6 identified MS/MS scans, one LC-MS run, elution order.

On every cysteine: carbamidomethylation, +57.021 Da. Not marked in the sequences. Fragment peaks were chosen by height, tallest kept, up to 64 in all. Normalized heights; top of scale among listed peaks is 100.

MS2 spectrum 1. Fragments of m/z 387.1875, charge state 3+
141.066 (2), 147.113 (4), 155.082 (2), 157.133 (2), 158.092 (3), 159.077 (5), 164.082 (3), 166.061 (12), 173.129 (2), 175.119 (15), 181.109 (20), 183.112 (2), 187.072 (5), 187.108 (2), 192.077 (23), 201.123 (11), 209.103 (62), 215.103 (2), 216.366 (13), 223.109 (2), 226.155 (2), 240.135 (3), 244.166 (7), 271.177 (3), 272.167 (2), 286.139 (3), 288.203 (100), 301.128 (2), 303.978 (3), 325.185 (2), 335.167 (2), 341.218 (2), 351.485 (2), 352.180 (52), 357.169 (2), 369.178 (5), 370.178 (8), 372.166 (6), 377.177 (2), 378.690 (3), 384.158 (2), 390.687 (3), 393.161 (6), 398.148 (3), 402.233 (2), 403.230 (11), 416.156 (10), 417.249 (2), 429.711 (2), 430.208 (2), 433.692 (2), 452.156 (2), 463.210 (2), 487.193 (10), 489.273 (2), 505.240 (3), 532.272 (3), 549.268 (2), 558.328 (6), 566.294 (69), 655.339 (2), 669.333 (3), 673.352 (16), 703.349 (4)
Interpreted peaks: 175.119: y1 +R, 417.249: y3 +LE, 532.272: y4 +D, 669.333: y5 +H, 335.167: y5^2, 372.166: b6^2, 158.092: y1-17, 390.687: y6-17^2
Shortlist:
1) QAYQHDLER, 85%
2) QAYQHDELR, 5%
These differ by one swap of neighbours.
Calculated mass: 1158.5418 Da
Observed mass: 1158.541 Da

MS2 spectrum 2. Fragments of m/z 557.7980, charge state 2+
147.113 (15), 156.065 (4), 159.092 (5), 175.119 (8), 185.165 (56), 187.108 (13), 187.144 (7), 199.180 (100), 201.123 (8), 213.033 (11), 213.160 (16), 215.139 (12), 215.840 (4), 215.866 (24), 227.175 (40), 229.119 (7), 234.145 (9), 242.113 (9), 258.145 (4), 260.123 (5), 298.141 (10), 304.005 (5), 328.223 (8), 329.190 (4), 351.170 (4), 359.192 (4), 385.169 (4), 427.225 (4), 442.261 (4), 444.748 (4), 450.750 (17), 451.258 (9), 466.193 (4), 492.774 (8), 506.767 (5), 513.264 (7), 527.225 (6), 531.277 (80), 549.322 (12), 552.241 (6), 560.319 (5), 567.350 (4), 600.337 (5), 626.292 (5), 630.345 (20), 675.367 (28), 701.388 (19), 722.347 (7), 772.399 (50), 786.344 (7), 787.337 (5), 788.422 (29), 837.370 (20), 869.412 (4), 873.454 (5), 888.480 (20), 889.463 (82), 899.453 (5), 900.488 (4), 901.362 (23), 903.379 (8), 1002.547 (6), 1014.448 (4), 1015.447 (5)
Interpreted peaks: 147.113: y1 +K, 560.319: y4 +QWV, 772.399: y6 +PD, 900.488: y7 +K, 450.750: y7^2, 869.412: b7, 187.108: a2, 159.092: immonium W
Shortlist:
1) DVKPDQWVK, 90%
Calculated mass: 1113.5819 Da
Observed mass: 1113.581 Da
Looks chimeric with: VLDSFSNGM(ox)K/2 at m/z 557.27, with 213.160: b2, 351.170: y3, 552.241: y5, 786.344: y7, 1014.448: y9

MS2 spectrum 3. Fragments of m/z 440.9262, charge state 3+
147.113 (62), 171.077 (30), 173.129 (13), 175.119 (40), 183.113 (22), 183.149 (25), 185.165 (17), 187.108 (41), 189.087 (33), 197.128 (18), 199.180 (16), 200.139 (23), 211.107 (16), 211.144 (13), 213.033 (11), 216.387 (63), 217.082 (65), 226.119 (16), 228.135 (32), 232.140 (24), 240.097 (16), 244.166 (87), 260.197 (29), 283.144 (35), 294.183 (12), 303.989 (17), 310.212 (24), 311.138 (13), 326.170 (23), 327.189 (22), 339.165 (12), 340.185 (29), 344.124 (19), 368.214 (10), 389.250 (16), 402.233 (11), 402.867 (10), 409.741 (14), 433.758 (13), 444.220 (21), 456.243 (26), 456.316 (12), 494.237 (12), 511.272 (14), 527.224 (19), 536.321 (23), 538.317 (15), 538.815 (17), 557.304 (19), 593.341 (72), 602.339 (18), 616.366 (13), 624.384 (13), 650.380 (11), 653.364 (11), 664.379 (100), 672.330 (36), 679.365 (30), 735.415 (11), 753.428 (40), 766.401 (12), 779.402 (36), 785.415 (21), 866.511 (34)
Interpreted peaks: 147.113: y1 +K, 260.197: y2 +L, 624.384: y5 +NHI, 753.428: y6 +E, 866.511: y7 +I, 433.758: y7^2, 228.135: b2 +VQ, 735.415: y6-18, 368.214: y6-18^2, 538.317: y9-18^2, 538.815: y9-17^2, 211.107: b2-17, 339.165: b3-17, 200.139: a2, 456.243: internal VIEN, 494.237: internal IENH
Shortlist:
1) VQQVIENHILK, 99%
Calculated mass: 1319.7561 Da
Observed mass: 1319.757 Da
Looks chimeric with: TDAGFTLR/2 at m/z 440.73, with 175.119: y1, 217.082: b2, 389.250: y3, 536.321: y4, 593.341: y5, 664.379: y6, 779.402: y7

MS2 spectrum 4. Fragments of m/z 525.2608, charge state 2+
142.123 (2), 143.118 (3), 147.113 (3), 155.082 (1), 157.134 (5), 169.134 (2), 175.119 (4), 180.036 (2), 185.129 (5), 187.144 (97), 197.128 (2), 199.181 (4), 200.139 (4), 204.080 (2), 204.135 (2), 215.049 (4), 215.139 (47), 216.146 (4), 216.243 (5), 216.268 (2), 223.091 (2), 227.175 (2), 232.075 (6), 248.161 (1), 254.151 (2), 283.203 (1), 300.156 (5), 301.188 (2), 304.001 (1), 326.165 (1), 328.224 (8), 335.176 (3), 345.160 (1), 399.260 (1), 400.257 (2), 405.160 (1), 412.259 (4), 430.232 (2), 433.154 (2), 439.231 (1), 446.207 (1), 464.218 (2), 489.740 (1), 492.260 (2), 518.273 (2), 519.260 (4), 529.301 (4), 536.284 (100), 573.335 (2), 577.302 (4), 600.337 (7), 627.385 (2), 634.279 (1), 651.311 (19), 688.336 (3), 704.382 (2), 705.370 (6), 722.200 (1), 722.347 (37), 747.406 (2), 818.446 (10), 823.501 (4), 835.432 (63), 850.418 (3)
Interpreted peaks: 147.113: y1 +K, 204.135: y2 +G, 335.176: y3 +M, 464.218: y4 +E, 577.302: y5 +I, 818.446: y7 +LQ, 489.740: y8^2 +C, 232.075: b2 +AC, 345.160: b3 +L, 446.207: y4-18, 688.336: y6-17, 204.080: a2
Shortlist:
1) ACLQIEMGK, 90%
Calculated mass: 1048.5045 Da
Observed mass: 1048.507 Da
Looks chimeric with: TLLADPTYR/2 at m/z 525.29, with 175.119: y1, 215.139: b2, 328.224: b3, 399.260: b4, 439.231: y3, 536.284: y4, 651.311: y5, 722.347: y6, 835.432: y7

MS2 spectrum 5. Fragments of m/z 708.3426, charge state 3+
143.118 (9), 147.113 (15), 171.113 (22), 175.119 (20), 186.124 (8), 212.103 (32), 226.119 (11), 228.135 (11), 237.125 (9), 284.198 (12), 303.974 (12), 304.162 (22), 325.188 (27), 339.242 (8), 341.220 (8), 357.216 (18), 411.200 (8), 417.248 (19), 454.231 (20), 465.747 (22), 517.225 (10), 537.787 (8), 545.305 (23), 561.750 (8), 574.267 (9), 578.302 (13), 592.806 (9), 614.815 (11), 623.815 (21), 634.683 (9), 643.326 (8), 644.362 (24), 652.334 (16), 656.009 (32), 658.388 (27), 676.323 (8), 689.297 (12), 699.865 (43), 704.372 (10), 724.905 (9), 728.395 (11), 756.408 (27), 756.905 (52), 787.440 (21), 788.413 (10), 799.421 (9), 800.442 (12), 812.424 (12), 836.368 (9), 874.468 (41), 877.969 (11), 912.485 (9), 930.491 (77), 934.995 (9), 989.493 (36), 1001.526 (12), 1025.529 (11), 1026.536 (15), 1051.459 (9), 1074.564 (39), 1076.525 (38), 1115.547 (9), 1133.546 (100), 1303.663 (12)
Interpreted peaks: 147.113: y1 +K, 930.491: y9, 465.747: y9^2, 1001.526: y10 +A, 411.200: b5, 574.267: b6 +Y, 689.297: b7 +D, 836.368: b8 +F, 1051.459: b10 +SQ, 912.485: y9-18
Shortlist:
1) GPNAAYDFSQAAPTGELTANK, 90%
Calculated mass: 2121.9967 Da
Observed mass: 2122.006 Da

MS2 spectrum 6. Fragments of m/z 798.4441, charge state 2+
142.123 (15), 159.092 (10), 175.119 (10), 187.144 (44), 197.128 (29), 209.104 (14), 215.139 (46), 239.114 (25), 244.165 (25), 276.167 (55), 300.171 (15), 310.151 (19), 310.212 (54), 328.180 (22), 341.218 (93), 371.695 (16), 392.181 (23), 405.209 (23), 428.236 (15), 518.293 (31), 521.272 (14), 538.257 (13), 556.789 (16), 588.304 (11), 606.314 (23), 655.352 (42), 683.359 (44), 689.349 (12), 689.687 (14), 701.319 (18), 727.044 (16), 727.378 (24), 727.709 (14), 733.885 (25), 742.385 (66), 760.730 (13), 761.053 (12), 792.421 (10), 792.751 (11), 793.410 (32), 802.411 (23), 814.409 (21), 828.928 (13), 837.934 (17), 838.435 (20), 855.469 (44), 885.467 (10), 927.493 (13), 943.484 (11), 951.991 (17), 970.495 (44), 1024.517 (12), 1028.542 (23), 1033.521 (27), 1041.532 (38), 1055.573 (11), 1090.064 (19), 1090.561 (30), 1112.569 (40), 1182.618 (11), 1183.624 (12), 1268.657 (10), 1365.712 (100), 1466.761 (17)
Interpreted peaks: 885.467: y8, 1055.573: y10 +GI, 1183.624: y11 +Q, 300.171: b2 +LW, 159.092: immonium W
Shortlist:
1) LWLQGIDVQDAPLK, 90%
Calculated mass: 1594.8719 Da
Observed mass: 1594.874 Da
Looks chimeric with: LTLYDIAHTPGVAADLSHIETR/3 at m/z 798.42, with 175.119: y1, 215.139: b2, 276.167: y2, 405.209: y3, 518.293: y4, 606.314: b5, 655.352: y5, 742.385: y6, 855.469: y7, 927.493: b8, 970.495: y8, 1028.542: b9, 1041.532: y9, 1112.569: y10, 1182.618: b11, 1268.657: y12, 1365.712: y13, 1466.761: y14

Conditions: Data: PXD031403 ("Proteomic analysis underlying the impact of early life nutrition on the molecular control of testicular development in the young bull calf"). The sample originates from Bos taurus. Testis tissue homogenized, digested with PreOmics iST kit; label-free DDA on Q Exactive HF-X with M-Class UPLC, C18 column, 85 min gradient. Recorded for this sample: material: testes parenchyma. The protease used was trypsin. Fragmented using HCD.